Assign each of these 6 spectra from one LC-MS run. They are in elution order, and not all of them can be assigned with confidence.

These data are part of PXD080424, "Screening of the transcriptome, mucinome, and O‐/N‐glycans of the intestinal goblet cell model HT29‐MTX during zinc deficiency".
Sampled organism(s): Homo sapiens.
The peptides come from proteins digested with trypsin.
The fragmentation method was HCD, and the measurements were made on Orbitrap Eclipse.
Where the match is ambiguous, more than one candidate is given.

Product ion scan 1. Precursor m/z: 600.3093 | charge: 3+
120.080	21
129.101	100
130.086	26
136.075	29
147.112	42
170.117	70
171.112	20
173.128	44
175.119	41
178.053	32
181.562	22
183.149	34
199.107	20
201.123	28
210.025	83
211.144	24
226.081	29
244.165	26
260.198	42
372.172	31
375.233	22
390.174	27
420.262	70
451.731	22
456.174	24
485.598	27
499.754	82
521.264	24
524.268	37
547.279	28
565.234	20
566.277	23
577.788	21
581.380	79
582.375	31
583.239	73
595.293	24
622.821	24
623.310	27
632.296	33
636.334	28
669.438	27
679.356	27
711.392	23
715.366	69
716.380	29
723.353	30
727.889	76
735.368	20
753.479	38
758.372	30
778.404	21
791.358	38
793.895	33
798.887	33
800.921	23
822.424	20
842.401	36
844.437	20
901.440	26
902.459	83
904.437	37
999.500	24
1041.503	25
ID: ENTPLLNCAKPDQDIK, almost certain
Modifications: none
From protein: Ephrin-B2 (EFNB2, P52799)
What each peak is: 129.101: y1-H2O, 727.889: y13^2, 715.366: y6, 260.198: y2, 147.112: y1, 226.081: b2-H2O, 485.598: y13^3, 679.356: y12^2, 130.086: y1-NH3, 999.500: y9-H2O, 622.821: y11^2, 566.277: y10^2, 778.404: y14^2

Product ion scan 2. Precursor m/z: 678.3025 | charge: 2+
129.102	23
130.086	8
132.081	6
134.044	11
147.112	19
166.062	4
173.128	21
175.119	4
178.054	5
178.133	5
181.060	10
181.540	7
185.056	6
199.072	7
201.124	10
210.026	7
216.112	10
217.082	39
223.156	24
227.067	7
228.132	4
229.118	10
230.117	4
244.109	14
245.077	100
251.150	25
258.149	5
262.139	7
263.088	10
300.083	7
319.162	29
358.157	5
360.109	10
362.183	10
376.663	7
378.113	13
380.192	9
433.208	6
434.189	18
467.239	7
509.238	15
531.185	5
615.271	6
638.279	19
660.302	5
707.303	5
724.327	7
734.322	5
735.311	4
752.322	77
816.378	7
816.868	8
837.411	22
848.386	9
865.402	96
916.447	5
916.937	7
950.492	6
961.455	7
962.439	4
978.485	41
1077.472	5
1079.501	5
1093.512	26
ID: HIEEENLIDED, almost certain
Modifications: none
From protein: Mucin-13 (MUC13, Q9H3R2)
Specificity: one end was not made by the enzyme
What each peak is: 245.077: y2-H2O, 865.402: b7, 752.322: b6, 978.485: b8, 1093.512: b9, 251.150: b2, 223.156: a2, 837.411: a7, 638.279: b5, 509.238: b4, 378.113: y3, 134.044: y1, 263.088: y2, 229.118: int ID, 201.124: int ID-CO, 362.183: b3-H2O, 380.192: b3, 848.386: b7-NH3, 376.663: b6^2, 724.327: a6, 961.455: b8-NH3, 433.208: b7^2, 950.492: a8, 358.157: int IDE, 228.132: int NL

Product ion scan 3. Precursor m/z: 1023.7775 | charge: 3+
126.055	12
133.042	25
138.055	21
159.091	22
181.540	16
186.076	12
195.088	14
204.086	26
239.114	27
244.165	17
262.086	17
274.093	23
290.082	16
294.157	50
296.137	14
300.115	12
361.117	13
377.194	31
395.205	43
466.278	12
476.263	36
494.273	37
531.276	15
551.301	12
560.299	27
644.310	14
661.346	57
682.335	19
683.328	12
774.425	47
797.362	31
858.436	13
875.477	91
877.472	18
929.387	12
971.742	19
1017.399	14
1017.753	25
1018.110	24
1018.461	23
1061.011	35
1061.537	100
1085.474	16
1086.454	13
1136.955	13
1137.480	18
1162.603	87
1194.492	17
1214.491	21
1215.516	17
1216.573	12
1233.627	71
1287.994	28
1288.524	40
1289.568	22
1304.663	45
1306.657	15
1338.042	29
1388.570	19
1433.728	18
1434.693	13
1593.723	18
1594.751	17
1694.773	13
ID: VGHTVGMDC[+57.0215]Q[+0.9840]EC[+57.0215]TC[+57.0215]EAATWTLTC[+57.0215]RPK, more likely than not
What each peak is: 1061.537: y8, 875.477: y7, 1162.603: y9, 1233.627: y10, 661.346: y5, 294.157: b3, 774.425: y6, 1304.663: y11, 395.205: b4, 1288.524: y21^2, 494.273: b5, 476.263: b5-H2O, 797.362: b8, 377.194: b4-H2O, 1338.042: y22^2, 239.114: int HT, 560.299: y4, 1017.753: p-H2O^3, 133.042: immonium C(cam), 1018.110: p-NH3^3, 159.091: immonium W, 971.742: y24^3, 1388.570: y23^2, 682.335: b7, 1433.728: y12, 1593.723: y13, 1194.492: y19^2, 244.165: y2, 262.086: int C[+57.0215]T, 290.082: int C[+57.0215]Q[+0.9840], 531.276: y8^2, 644.310: y5-NH3, 296.137: int GHT, 195.088: int GH, 1694.773: y14, 858.436: y7-NH3, 361.117: int C[+57.0215]EA, 1086.454: b10, 1136.955: y18^2, 466.278: a5, 551.301: b6

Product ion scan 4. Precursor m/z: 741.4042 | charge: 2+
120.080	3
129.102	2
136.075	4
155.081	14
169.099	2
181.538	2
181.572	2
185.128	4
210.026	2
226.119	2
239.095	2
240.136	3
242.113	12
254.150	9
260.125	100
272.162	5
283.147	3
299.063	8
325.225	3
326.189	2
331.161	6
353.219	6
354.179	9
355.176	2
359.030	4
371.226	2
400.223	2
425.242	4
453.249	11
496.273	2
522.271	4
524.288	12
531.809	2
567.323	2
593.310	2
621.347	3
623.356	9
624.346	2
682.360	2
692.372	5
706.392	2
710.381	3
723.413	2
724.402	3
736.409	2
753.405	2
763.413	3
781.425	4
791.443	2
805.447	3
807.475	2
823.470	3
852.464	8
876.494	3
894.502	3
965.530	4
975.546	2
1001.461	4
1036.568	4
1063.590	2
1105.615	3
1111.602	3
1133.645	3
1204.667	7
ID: LASVPAGGAVAVSAAPGS, highly likely
Modifications: none
From protein: Large ribosomal subunit protein P2 (RPLP2, P05387)
Specificity: one end was not made by the enzyme
What each peak is: 260.125: y3, 155.081: int PG, 242.113: y3-H2O, 453.249: int PAGGAV, 354.179: int PAGGA, 254.150: b3-H2O, 1204.667: b15-H2O, 331.161: y4, 353.219: b4-H2O, 272.162: b3, 185.128: b2, 876.494: b11-H2O, 805.447: b10-H2O, 894.502: b11, 724.402: b9, 1133.645: b14-H2O, 823.470: b10, 240.136: int AAP, 706.392: b9-H2O, 226.119: int PAG, 169.099: int PA, 371.226: b4

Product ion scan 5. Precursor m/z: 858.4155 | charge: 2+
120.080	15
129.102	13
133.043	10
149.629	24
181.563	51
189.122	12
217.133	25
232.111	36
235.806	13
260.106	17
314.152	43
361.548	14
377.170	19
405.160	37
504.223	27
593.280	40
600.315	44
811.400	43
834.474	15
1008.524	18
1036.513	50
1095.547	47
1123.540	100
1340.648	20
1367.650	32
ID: SDLQRPNPQSPFC[+57.0215]VA, highly likely
Modifications: carbamidomethylation on C13
From protein: Mucin-13 (MUC13, Q9H3R2)
Specificity: one end was not made by the enzyme
What each peak is: 1123.540: b10, 1036.513: b9, 1095.547: a10, 600.315: b5, 811.400: b7, 593.280: y5, 232.111: int C[+57.0215]V-CO, 1367.650: b12, 504.223: int PFC[+57.0215]V, 260.106: int C[+57.0215]V, 120.080: immonium F, 189.122: y2, 133.043: immonium C(cam)

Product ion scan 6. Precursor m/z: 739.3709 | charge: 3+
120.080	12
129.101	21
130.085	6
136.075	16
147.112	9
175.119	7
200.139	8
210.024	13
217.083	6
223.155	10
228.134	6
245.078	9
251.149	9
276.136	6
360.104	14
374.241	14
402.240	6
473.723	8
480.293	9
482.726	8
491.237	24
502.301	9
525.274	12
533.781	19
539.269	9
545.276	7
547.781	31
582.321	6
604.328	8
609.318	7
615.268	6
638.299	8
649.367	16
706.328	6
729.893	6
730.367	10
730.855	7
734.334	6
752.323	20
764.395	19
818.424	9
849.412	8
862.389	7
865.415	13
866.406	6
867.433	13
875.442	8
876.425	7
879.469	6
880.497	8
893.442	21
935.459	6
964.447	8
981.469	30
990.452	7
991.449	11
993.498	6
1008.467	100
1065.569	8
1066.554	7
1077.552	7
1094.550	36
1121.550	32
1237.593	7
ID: TKHIEEENLIDEDFQNLK isolated at M+1, almost certain
Modifications: none
From protein: Mucin-13 (MUC13, Q9H3R2)
What each peak is: 1008.467: y8, 1094.550: b9, 1121.550: y9, 547.781: b9^2, 981.469: b8, 491.237: b8^2, 129.101: y1-H2O, 893.442: y7, 764.395: y6, 649.367: y5, 360.104: int DED, 374.241: y3, 867.433: b7, 120.080: immonium F, 991.449: y8-NH3, 730.367: y12-H2O^2, 223.155: int HI-CO, 539.269: b9-NH3^2, 147.112: y1, 251.149: int HI, 245.078: int DE, 480.293: b4, 502.301: y4, 200.139: int NL-CO, 964.447: b8-NH3, 482.726: b8-NH3^2, 849.412: b7-H2O, 604.328: b10^2, 990.452: y8-H2O, 1066.554: a9, 876.425: y7-NH3, 730.855: y12-NH3^2, 130.085: y1-NH3, 228.134: int NL, 276.136: int FQ, 217.083: int DE-CO